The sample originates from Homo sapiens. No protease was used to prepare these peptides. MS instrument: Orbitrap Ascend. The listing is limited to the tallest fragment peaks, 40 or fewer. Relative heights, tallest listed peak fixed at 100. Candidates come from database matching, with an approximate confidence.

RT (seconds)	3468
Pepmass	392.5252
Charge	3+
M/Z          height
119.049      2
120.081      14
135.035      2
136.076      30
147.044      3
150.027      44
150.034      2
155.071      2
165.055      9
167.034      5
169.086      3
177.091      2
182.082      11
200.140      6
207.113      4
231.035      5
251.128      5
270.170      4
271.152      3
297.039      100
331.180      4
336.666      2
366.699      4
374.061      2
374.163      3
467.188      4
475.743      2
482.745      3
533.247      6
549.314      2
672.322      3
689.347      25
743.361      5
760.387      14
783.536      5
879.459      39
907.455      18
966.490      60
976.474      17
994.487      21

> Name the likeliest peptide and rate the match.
{"RNFDRAFSY": "firm, 99%"}

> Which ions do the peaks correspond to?
Imm-F (120.081); Imm-Y (136.076); y1 (182.082); b2 (271.152); b5-NH3 2+ (336.666); b4 (533.247); b5-NH3 (672.322); b5 (689.347); b6-NH3 (743.361); b6 (760.387); a7 (879.459); b7 (907.455); a8 (966.490); b8-H2O (976.474); b8 (994.487)